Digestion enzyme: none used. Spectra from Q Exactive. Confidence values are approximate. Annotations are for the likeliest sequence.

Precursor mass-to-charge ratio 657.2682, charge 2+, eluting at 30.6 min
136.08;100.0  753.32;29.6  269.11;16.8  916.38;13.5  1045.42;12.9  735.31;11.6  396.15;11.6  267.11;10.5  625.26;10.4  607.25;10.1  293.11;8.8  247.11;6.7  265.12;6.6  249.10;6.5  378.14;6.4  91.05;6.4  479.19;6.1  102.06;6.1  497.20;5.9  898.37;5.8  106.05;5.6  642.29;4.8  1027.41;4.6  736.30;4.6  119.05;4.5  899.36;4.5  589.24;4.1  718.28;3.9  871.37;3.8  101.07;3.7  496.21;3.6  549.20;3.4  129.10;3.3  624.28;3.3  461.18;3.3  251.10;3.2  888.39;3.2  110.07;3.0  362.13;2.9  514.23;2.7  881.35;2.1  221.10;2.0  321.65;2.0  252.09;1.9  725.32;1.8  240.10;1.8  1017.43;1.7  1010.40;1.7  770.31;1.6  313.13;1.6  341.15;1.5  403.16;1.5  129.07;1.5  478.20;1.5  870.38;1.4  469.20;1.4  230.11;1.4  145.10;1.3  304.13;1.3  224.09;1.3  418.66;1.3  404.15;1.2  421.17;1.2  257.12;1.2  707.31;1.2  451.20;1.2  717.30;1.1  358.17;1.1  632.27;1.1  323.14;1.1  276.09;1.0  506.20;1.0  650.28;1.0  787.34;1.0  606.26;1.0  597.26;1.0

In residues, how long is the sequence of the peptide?
The peptide has 10 residues.

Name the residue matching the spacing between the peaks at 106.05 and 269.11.
Difference 163.06, in line with tyrosine (Y) (residue mass 163.06).

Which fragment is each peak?
y1 +S 106.05
y2 +Y 269.11
b2 +EH 267.11
b3 +E 396.15
b4 +T 497.20
b5 +Q 625.26
b5^2 313.13
b6 +Q 753.32
b7 +Y 916.38
b8 +E 1045.42
y2-H2O 251.10
b2-H2O 249.10
b3-H2O 378.14
b4-H2O 479.19
b5-H2O 607.25
b5-H2O^2 304.13
b6-H2O 735.31
b7-H2O 898.37
b7-NH3 899.36
b8-H2O 1027.41
a1 102.06
a4 469.20
a5 597.26
a6 725.32
a7 888.39
a8 1017.43
int. TQ 230.11
int. QQ 257.12
int. YE-CO 265.12
int. YE 293.11
int. TQQ 358.17
int. QYE-H2O 403.16
int. QYE 421.17
int. HETQ 496.21
immonium Q 101.07
immonium H 110.07
immonium Y 136.08

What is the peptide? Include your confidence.
EHETQQYEYS
ID confidence: 0.99

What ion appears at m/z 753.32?
Ion b6 is the peak at m/z 753.32: the first 6 residues (EHETQQ), charge 1+.

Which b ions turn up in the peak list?
b2, b3, b4, b5, b6, b7 and b8.

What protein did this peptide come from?
Ameloblastin (AMBN, Q9NP70), residues 93 to 102.

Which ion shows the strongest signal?
Peak m/z 136.08 -> immonium Y: the immonium ion of tyrosine.